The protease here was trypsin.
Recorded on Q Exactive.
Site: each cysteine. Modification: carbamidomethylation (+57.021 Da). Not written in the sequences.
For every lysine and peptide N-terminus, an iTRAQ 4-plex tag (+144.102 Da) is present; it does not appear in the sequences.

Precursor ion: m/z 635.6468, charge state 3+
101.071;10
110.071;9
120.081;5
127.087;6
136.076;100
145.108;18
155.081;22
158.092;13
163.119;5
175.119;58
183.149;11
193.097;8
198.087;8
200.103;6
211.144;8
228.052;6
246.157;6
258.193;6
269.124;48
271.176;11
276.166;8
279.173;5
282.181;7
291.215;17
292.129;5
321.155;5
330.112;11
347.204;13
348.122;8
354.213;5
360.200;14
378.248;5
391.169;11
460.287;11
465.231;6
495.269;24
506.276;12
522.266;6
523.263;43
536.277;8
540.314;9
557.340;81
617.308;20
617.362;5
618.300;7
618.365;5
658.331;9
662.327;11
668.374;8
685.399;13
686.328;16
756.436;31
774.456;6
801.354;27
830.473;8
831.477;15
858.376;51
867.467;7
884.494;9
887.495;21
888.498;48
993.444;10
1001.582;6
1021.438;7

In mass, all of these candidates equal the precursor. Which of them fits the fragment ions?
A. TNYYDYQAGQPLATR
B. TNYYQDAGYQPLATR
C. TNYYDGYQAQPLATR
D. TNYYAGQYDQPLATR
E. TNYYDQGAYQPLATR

C = TNYYDGYQAQPLATR.

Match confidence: 99%
Fragment matches:
101.071: immonium Q
136.076: immonium Y
145.108: whole tag
158.092: y1-NH3+
175.119: y1+
183.149: int. PL-CO
200.103: int. QA
211.144: int. PL
246.157: b1+
276.166: y2+
279.173: y5++
282.181: int. PLA
292.129: int. YQ
347.204: y3+
360.200: b2+
460.287: y4+
495.269: a3+
523.263: b3+
540.314: y5-NH3+
557.340: y5+
658.331: a4+
668.374: y6-NH3+
685.399: y6+
686.328: b4+
756.436: y7+
801.354: b5+
858.376: b6+
867.467: y8-NH3+
884.494: y8+
993.444: a7+
1021.438: b7+